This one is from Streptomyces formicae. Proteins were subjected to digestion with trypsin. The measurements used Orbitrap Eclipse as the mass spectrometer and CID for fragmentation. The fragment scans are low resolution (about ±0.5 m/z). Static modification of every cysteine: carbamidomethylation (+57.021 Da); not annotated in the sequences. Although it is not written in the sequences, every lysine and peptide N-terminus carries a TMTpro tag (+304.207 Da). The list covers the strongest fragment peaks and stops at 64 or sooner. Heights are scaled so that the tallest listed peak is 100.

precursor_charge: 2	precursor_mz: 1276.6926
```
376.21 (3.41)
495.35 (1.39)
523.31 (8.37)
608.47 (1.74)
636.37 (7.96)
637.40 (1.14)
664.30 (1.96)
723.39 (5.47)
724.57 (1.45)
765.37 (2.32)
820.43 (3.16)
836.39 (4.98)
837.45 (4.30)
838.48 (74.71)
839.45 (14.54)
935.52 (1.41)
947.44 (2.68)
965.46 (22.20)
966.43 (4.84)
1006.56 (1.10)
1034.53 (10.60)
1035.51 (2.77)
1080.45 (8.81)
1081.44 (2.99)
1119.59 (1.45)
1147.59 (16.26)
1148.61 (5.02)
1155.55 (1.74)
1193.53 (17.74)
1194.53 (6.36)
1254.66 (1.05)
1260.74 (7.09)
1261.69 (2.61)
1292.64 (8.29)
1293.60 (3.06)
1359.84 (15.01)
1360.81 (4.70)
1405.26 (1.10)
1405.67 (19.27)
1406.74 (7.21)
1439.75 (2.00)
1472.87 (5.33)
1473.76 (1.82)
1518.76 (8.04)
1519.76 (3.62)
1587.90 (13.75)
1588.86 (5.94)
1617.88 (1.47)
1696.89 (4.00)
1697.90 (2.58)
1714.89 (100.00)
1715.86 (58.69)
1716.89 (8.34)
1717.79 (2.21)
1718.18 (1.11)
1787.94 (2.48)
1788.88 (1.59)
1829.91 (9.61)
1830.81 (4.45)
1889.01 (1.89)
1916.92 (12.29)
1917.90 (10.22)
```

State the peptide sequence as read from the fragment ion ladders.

Precursor record: m/z 1276.6926 | charge 2+ | neutral mass 2551.371 Da.

Start at 19.018 (water plus a proton) and follow the y series from the C-terminus:
y? 664.30: +645.28 = a gap, left open
y? 765.37: +101.07 = T
y? 836.39: +71.02 = A
y? 965.46: +129.07 = E
y? 1080.45: +114.99 = D
y? 1193.53: +113.08 = L/I
y? 1292.64: +99.11 = V
y? 1405.67: +113.03 = L/I
y? 1518.76: +113.09 = L/I
y? 1617.88: +99.12 = V
y? 1714.89: +97.01 = P
y? 1829.91: +115.02 = D
y? 1916.92: +87.01 = S
What remains between the final y ion and the whole peptide (MH+)? 635.46 = a gap, left open

The b ladder begins at 1.007 (a proton) and is read from the N-terminus:
b1 376.21: +375.20 = A with the terminal +304.21
b2 523.31: +147.10 = F
b3 636.37: +113.06 = L/I
b4 723.39: +87.02 = S
b5 838.48: +115.09 = D
b6 935.52: +97.04 = P
b7 1034.53: +99.01 = V
b8 1147.59: +113.06 = L/I
b9 1260.74: +113.15 = L/I
b10 1359.84: +99.10 = V
b11 1472.87: +113.03 = L/I
b12 1587.90: +115.03 = D
b14 1787.94: +200.04 = a mass that would fit A + E, or L/I + S, or T + V
b15 1889.01: +101.07 = T
From: last b ion; to: whole peptide (MH+ - H2O); difference: 645.36 = a gap, left open

Putting the steps together: AFLSDPVLLVLDEAT<645.28>. This is not a full sequence. I and L are not distinguished.

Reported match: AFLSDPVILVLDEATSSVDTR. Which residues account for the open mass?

SSVDTR accounts for the 645.28 gap (calc. 645.308).
Whole peptide: calculated 2551.371 Da, measured 2551.371.

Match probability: 99%
Annotated peaks: 664.30 = y6 | 765.37 = y7 | 836.39 = y8 | 965.46 = y9 | 1080.45 = y10 | 1193.53 = y11 | 1292.64 = y12 | 1405.67 = y13 | 1518.76 = y14 | 1617.88 = y15 | 1714.89 = y16 | 1829.91 = y17 | 1916.92 = y18 | 376.21 = b1 | 523.31 = b2 | 636.37 = b3 | 723.39 = b4 | 838.48 = b5 | 935.52 = b6 | 1034.53 = b7 | 1147.59 = b8 | 1260.74 = b9 | 1359.84 = b10 | 1472.87 = b11 | 1587.90 = b12 | 1787.94 = b14 | 1889.01 = b15 | 947.44 = y9-18 | 1696.89 = y16-18 | 820.43 = b5-18 | 495.35 = a2 | 608.47 = a3 | 1006.56 = a7 | 637.40 = b3+i | 724.57 = b4+i | 839.45 = b5+i | 966.43 = y9+i | 1035.51 = b7+i | 1081.44 = y10+i | 1148.61 = b8+i | 1194.53 = y11+i | 1261.69 = b9+i | 1293.60 = y12+i | 1360.81 = b10+i | 1406.74 = y13+i | 1473.76 = b11+i | 1519.76 = y14+i | 1588.86 = b12+i | 1715.86 = y16+i | 1788.88 = b14+i | 1830.81 = y17+i | 1917.90 = y18+i